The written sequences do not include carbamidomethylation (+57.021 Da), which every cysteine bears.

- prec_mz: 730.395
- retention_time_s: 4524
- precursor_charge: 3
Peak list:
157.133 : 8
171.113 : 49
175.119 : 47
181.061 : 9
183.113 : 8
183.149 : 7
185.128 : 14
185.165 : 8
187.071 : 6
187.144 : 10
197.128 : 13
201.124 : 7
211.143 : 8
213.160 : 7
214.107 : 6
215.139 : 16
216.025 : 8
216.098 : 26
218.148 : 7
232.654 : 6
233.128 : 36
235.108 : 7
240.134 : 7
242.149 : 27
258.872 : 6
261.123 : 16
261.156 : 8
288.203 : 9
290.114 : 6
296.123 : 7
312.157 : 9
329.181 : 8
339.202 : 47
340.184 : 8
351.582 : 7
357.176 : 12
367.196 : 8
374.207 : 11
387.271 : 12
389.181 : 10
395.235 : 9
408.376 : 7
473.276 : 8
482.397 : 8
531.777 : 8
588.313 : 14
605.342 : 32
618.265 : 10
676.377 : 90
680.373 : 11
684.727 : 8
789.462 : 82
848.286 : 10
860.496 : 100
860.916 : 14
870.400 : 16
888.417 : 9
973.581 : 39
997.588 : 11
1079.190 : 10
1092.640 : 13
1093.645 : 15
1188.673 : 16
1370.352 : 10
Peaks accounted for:
* 157.133 = internal LA-CO
* 171.113 = b2
* 175.119 = y1
* 183.113 = internal LS-H2O
* 185.128 = internal LA
* 185.165 = internal VL-CO
* 187.071 = internal AD
* 187.144 = internal IT-CO
* 197.128 = internal IT-H2O
* 201.124 = internal LS
* 213.160 = internal VL
* 215.139 = internal IT
* 216.098 = internal SQ
* 242.149 = b3
* 288.203 = y2
* 290.114 = internal AW[+31.9898]
* 329.181 = a4
* 357.176 = b4
* 387.271 = y3
* 389.181 = internal AW[+31.9898]V
* 395.235 = y6²⁺
* 588.313 = y4-NH3
* 605.342 = y4
* 676.377 = y5
* 789.462 = y6
* 860.496 = y7
* 870.400 = b9-H2O
* 888.417 = b9
* 973.581 = y8
* 1188.673 = y10
Suggested sequence: AVADEMGITLSQLAIAW[+31.9898]VLR [probable]
Mods: dioxidation on W17 | Theoretical neutral mass: 2188.1562 Da | Bond coverage: 13 of 19 | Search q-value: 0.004

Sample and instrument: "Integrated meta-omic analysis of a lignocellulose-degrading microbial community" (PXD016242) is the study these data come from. Sample conditions: organism: SEM1b microbial consortium (Ruminiclostridium thermocellum, Coprothermobacter proteolyticus, Methanothermobacter thermautotrophicus and others); material: cells from culture; medium: spruce cellulose medium; time: 13 h. Proteolysis: trypsin. Setup: Q Exactive, HCD.